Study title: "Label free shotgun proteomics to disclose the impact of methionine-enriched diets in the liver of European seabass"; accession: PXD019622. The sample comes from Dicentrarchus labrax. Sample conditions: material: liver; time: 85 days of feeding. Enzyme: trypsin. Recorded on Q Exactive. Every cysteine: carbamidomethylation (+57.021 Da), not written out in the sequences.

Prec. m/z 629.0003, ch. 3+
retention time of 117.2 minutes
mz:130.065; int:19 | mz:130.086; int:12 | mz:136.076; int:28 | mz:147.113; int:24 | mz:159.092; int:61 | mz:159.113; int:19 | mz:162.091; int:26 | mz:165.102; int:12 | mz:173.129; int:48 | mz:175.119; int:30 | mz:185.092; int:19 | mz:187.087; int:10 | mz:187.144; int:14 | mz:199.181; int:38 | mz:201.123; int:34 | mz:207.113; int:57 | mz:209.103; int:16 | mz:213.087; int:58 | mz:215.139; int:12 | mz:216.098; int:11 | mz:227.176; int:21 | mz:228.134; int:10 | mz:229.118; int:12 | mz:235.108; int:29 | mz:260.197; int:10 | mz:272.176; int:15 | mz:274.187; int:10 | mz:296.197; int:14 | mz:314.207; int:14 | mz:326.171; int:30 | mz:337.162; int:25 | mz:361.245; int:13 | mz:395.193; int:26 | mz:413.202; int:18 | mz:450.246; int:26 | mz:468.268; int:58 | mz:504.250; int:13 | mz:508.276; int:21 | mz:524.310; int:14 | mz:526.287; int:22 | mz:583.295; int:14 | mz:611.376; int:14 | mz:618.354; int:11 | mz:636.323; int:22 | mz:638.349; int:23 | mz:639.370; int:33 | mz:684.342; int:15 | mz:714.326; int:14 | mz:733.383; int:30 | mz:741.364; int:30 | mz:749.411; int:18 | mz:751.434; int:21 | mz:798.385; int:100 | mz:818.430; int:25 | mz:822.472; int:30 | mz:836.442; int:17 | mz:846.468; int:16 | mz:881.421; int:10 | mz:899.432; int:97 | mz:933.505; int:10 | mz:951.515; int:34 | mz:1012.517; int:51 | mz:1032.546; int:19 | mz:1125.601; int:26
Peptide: FSPDLSLLLTGGTDGHVR (confidence 99%)
Mods: none | Chemical formula: C83H133N23O27 | Monoisotopic mass: 1883.9741 Da | Bond coverage: 11 of 17 | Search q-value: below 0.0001 | Protein's organism: Dicentrarchus labrax | Residues the ladder does not order: F1-S2, P3-L7, G15-H16
Matched peaks:
175.119	y1
207.113	a2
216.098	internal-TGG
235.108	b2
274.187	y2
296.197	internal-LSL-H2O
314.207	internal-LSL
326.171	internal-PDL
413.202	internal-SPDL
468.268	y4
526.287	internal-PDLSL
583.295	y5
639.370	internal-PDLSLL
684.342	y6
741.364	y7
798.385	y8
881.421	y9-H2O
899.432	y9
1012.517	y10
1125.601	y11